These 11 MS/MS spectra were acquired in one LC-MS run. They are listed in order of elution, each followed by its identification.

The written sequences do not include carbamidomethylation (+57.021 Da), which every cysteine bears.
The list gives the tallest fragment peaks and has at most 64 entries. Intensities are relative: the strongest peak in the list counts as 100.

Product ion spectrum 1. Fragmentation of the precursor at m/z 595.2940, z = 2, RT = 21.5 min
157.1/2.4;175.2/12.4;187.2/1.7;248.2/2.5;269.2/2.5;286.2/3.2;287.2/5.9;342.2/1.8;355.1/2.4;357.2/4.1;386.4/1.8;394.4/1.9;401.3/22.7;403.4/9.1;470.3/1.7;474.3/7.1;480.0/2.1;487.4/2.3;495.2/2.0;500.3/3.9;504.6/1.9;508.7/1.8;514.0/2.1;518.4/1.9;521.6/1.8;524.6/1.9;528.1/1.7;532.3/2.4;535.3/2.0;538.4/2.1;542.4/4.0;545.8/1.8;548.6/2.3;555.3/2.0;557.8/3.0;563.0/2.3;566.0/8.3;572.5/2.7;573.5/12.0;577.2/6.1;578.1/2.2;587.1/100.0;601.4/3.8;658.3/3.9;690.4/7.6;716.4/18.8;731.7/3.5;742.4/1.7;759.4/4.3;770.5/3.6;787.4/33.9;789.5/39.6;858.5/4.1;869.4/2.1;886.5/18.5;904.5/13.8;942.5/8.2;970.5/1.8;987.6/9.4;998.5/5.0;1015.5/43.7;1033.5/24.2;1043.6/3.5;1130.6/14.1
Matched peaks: {"y1": 175.2, "y3": 403.4, "y4": 532.3, "y6": 690.4, "y7": 789.5, "y8": 904.5, "y9": 1033.5, "b3": 401.3, "b4": 500.3, "b5": 601.4, "b6": 658.3, "b7": 787.4, "b8": 886.5, "b9": 1015.5, "y1-H2O": 157.1, "y2-NH3": 287.2, "b2-NH3": 269.2, "b7-NH3": 770.5, "b8-NH3": 869.4, "b9-NH3": 998.5, "a7": 759.4, "a8": 858.5, "a9": 987.6}
Sequences that fit:
- REDVTGEVER (99%)
Modified residues: none | Matched intensity: 53%

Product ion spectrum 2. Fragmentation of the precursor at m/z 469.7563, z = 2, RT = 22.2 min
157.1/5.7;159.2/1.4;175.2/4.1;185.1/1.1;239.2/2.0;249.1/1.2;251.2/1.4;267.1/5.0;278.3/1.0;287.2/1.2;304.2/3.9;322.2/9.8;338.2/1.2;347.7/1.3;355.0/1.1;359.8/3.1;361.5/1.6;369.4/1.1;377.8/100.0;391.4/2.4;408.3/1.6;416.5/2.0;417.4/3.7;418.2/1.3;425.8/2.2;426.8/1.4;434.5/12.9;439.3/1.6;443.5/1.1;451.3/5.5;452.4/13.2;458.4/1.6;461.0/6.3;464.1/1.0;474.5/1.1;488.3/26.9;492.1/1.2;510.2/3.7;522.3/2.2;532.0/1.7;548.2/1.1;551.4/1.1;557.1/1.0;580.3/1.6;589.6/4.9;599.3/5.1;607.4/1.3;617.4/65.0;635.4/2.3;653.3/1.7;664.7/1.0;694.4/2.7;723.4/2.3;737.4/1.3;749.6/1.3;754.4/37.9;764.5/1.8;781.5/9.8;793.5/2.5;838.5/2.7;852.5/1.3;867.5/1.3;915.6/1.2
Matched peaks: {"y1": 175.2, "y3": 417.4, "y4": 488.3, "y5": 617.4, "y6": 754.4, "y6(2+)": 377.8, "y7(2+)": 434.5, "b3": 322.2, "b4": 451.3, "b5": 522.3, "b6": 635.4, "y5-H2O": 599.3, "parent-H2O(2+)": 461.0}
Sequences that fit:
- ALHEALER (99%)
Modified residues: none | Matched intensity: 71%

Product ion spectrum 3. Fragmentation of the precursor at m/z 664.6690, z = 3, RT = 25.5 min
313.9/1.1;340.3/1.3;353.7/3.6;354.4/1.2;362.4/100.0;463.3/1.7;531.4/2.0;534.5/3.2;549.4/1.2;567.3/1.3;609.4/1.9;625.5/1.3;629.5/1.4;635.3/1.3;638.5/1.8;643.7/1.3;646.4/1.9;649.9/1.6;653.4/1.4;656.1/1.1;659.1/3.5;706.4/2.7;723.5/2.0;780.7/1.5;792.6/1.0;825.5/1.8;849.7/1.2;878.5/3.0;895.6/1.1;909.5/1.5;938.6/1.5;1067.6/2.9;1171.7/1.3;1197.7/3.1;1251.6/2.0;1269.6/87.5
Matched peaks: {"y6(2+)": 362.4, "b8": 1067.6, "b10": 1269.6, "y6-NH3": 706.4, "b10-H2O": 1251.6, "parent-H2O(3+)": 659.1}
Sequences that fit:
- LYDRNYIESDPPRPTR (90%)
Modified residues: none | Matched intensity: 80%

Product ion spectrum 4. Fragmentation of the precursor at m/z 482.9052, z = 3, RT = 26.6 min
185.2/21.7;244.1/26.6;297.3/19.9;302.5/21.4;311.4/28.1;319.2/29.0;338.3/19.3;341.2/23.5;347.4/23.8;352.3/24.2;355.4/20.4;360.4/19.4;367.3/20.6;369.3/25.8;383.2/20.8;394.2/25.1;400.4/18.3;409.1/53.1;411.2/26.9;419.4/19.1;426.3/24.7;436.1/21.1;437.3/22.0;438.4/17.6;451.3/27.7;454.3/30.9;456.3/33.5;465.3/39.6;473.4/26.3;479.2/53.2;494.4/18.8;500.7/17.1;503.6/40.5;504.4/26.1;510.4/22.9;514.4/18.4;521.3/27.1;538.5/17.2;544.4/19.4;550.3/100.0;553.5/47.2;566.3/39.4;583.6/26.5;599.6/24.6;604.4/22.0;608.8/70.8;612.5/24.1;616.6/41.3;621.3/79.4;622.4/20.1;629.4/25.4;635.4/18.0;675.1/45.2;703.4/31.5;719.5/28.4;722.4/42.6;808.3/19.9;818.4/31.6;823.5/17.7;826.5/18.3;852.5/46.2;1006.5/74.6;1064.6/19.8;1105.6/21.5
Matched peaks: {"y3": 319.2, "y4": 479.2, "y5": 550.3, "y6": 621.3, "y6(2+)": 311.4, "y7": 722.4, "y8": 823.5, "y11": 1064.6, "b4": 383.2, "b6": 553.5, "b9": 826.5, "y6 13C": 622.4}
Sequences that fit:
- DAPVVAATTAACGSR (98%)
Modified residues: only the fixed ones | Matched intensity: 25%

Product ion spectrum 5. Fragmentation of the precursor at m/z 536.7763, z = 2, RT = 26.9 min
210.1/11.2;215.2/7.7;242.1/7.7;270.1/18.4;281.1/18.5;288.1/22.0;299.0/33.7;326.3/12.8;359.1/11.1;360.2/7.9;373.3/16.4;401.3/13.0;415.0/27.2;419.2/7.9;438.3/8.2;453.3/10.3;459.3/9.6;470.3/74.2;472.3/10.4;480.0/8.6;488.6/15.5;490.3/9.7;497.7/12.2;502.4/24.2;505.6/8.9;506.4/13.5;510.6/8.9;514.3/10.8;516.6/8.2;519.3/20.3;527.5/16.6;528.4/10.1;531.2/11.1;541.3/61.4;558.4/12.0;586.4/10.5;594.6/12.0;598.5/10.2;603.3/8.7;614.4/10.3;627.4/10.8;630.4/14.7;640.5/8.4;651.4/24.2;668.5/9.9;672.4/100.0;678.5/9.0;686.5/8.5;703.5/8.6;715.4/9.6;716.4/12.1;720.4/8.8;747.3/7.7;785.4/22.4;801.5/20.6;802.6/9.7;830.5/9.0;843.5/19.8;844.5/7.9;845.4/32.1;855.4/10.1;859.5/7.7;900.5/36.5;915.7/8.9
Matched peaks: {"y3": 373.3, "y4": 470.3, "y5": 541.3, "y6": 672.4, "y7": 785.4, "y8": 900.5, "b3": 288.1, "b4": 401.3, "b6": 603.3, "y4-NH3": 453.3, "b3-H2O": 270.1, "b5-H2O": 514.3}
Sequences that fit:
- ATDIMAPPTR (99%)
Modified residues: none | Matched intensity: 38%

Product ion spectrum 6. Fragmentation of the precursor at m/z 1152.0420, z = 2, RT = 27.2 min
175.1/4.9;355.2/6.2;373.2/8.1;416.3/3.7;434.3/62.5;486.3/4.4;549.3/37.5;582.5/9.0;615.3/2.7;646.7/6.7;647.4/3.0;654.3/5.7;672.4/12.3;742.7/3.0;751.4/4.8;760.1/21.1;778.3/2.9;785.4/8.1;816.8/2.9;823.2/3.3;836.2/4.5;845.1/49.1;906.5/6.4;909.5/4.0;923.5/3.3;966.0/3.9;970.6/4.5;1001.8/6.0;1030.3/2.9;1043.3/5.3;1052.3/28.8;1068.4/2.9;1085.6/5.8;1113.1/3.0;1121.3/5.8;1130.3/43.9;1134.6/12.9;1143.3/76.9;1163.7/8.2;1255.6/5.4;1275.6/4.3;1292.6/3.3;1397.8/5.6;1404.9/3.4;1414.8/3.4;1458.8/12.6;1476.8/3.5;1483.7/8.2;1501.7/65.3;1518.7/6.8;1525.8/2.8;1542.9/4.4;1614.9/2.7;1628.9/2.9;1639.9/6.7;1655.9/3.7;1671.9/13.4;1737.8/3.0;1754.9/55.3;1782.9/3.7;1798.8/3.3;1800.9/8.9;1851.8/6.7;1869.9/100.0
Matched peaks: {"y1": 175.1, "y4": 434.3, "y5": 549.3, "y7": 778.3, "y9": 906.5, "y11": 1163.7, "y11(2+)": 582.5, "y12": 1292.6, "y14": 1518.7, "y14(2+)": 760.1, "y16(2+)": 845.1, "y17(2+)": 909.5, "y18(2+)": 966.0, "y19(2+)": 1001.8, "y20(2+)": 1052.3, "b4": 373.2, "b5": 486.3, "b6": 615.3, "b7": 672.4, "b8": 785.4, "b13": 1397.8, "b15": 1525.8, "b16": 1639.9, "b17": 1754.9, "b18": 1869.9, "y4-H2O": 416.3, "y12-NH3": 1275.6, "y14-NH3": 1501.7, "y15-NH3": 1614.9, "y16-NH3": 1671.9, "y17-NH3": 1800.9, "b4-H2O": 355.2, "b7-H2O": 654.3, "b17-NH3": 1737.8, "b18-H2O": 1851.8, "parent-H2O(2+)": 1143.3}
Sequences that fit:
- AETAIEGIPEETRGANDDGTTR (99%)
Modified residues: none | Matched intensity: 79%

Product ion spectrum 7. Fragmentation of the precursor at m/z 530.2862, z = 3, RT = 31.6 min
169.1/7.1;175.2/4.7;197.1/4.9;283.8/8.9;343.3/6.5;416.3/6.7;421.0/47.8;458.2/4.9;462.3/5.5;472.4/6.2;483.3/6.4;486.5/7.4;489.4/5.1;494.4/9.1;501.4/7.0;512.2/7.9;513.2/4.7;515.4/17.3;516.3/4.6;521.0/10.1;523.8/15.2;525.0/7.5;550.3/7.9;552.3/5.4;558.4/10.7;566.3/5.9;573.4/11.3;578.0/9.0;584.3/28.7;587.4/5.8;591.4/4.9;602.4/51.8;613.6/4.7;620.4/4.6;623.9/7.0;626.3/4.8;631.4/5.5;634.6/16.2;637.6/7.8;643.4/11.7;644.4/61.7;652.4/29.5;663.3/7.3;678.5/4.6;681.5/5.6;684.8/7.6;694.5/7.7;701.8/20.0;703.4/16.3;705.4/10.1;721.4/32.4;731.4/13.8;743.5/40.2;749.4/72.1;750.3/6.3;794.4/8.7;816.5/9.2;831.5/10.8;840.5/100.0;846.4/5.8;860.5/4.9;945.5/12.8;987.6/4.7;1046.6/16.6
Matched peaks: {"y1": 175.2, "y3": 416.3, "y4": 515.4, "y5": 644.4, "y6": 743.5, "y7": 840.5, "y7(2+)": 421.0, "y8": 987.6, "y8(2+)": 494.4, "y11(2+)": 623.9, "y12(2+)": 681.5, "b3": 343.3, "b5": 501.4, "b6": 602.4, "b7": 749.4, "b8": 846.4, "b9": 945.5, "b11(2+)": 587.4, "y5-H2O": 626.3, "b5-H2O": 483.3, "b6-H2O": 584.3, "b7-H2O": 731.4, "y4 13C": 516.3, "b7 13C": 750.3}
Sequences that fit:
- RADGTTFPVEVQIR (99%)
Modified residues: none | Matched intensity: 58%

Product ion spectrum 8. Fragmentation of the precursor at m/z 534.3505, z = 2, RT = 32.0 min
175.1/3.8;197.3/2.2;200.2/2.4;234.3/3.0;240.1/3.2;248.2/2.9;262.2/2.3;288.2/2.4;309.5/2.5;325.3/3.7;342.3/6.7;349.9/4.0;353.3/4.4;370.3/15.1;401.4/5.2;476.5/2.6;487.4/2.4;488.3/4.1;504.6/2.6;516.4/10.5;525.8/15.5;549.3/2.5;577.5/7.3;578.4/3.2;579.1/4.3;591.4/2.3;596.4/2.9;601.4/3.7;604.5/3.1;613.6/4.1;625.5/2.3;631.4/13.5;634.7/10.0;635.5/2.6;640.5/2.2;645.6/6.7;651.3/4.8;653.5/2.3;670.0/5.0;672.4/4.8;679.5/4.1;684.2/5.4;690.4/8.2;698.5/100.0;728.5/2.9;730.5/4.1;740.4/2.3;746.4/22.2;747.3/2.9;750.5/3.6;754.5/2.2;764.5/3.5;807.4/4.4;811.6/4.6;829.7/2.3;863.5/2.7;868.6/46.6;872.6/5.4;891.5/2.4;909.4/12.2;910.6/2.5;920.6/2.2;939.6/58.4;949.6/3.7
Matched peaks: {"y1": 175.1, "y2": 262.2, "y4": 488.3, "y5": 601.4, "y6": 698.5, "y7": 811.6, "y8": 868.6, "y9": 939.6, "b2": 200.2, "b4": 370.3, "b3-NH3": 240.1, "b4-NH3": 353.3, "a4": 342.3}
Sequences that fit:
- KAGLPILLSR (99%)
Modified residues: none | Matched intensity: 51%

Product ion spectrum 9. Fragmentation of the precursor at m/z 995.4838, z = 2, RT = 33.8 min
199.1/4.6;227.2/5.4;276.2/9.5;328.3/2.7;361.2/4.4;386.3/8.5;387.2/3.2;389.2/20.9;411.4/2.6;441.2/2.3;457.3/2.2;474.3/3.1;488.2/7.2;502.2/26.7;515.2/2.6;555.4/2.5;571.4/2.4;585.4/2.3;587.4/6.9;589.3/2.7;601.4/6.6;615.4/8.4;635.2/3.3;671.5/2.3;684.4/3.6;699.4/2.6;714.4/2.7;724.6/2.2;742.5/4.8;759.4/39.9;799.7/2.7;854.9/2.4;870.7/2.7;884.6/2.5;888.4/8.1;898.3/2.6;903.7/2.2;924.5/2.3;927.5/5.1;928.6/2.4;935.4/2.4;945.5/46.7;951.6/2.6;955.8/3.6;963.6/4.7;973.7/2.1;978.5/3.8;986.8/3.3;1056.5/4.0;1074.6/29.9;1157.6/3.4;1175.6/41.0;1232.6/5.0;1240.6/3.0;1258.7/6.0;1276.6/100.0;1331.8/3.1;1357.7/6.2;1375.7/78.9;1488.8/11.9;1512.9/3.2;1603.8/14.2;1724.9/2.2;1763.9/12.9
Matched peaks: {"y4": 386.3, "y5": 515.2, "y7": 759.4, "y8": 888.4, "y9": 945.5, "y10": 1074.6, "y11": 1175.6, "y12": 1276.6, "y13": 1375.7, "y14": 1488.8, "y15": 1603.8, "y16": 1763.9, "b2": 227.2, "b4": 502.2, "b5": 615.4, "b6": 714.4, "y9-H2O": 927.5, "y10-H2O": 1056.5, "y11-H2O": 1157.6, "y12-H2O": 1258.7, "y13-H2O": 1357.7, "a2": 199.1, "a4": 474.3, "a5": 587.4, "y9-H2O 13C": 928.6}
Sequences that fit:
- IICDIVTTEGEPFEGGPR (99%)
Modified residues: only the fixed ones | Matched intensity: 77%

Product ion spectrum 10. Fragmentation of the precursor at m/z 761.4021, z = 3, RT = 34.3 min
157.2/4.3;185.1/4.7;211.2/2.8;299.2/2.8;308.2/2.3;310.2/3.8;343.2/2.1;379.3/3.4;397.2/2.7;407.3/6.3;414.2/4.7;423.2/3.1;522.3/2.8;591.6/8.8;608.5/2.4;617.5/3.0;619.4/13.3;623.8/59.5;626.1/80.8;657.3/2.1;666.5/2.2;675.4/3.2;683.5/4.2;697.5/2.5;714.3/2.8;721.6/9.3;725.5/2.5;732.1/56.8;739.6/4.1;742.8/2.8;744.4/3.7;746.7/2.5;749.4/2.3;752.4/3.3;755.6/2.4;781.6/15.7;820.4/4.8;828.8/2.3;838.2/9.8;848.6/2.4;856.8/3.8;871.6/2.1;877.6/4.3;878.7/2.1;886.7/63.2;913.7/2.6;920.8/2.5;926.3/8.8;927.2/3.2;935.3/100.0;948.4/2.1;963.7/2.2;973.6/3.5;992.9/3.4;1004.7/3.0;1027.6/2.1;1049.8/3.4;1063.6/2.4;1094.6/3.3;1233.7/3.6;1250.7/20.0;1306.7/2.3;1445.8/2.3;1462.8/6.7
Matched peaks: {"y10": 1250.7, "y10(2+)": 626.1, "y11(2+)": 683.5, "y12": 1462.8, "y12(2+)": 732.1, "y13(2+)": 781.6, "y14(2+)": 838.2, "y15(2+)": 886.7, "y15(3+)": 591.6, "y16(2+)": 935.3, "y16(3+)": 623.8, "b2": 185.1, "b3": 299.2, "b4": 414.2, "b7": 721.6, "b8": 820.4, "b13(2+)": 697.5, "y8-NH3": 973.6, "b4-NH3": 397.2, "y16-H2O(2+) or y16-NH3(2+)": 926.3}
Sequences that fit:
- ALNDPPLVPDPYTGLYRPQR (90%)
Modified residues: none | Matched intensity: 77%

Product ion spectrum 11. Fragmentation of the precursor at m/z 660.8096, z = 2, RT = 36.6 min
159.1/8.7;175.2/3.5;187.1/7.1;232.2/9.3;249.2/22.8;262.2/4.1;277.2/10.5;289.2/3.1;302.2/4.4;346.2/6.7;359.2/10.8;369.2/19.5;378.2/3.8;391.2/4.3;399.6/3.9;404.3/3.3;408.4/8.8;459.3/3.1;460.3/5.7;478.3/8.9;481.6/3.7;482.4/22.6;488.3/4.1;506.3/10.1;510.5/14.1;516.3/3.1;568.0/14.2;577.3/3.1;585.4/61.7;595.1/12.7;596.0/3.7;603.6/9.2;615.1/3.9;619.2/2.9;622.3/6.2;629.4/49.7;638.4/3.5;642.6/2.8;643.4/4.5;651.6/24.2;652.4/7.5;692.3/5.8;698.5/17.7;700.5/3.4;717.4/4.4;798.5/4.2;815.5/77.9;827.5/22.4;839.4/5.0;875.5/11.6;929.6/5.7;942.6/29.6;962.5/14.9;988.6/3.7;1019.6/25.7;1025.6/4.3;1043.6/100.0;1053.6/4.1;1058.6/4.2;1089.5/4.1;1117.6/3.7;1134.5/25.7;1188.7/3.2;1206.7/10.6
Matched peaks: {"y1": 175.2, "y2": 232.2, "y3": 369.2, "y4": 482.4, "y5": 629.4, "y6": 815.5, "y6(2+)": 408.4, "y7": 962.5, "y8": 1019.6, "y8(2+)": 510.5, "y9": 1134.5, "y9(2+)": 568.0, "y10(2+)": 603.6, "b2": 187.1, "b3": 302.2, "b4": 359.2, "b5": 506.3, "b6": 692.3, "b7": 839.4, "b9": 1089.5, "y6-NH3": 798.5, "y9-NH3": 1117.6, "y10-NH3": 1188.7, "b5-H2O": 488.3, "a5": 478.3}
Sequences that fit:
- DADGFWFLHGR (99%)
Modified residues: none | Matched intensity: 45%

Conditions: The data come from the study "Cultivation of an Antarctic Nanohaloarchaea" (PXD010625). Sample details: run type: fraction series; organism: Candidatus Nanohaloarchaeum antarcticus with Halorubrum lacusprofundi (enrichment co-culture); material: cells (whole cell protein extract); extract: SDS-PAGE gel slice, in-gel trypsin digest; fraction: gel slice 95-175 kDa. Proteins were cut into peptides with trypsin. Note that the instrument was Orbitrap Fusion Lumos. Expect fragment mass errors of up to 0.5 m/z.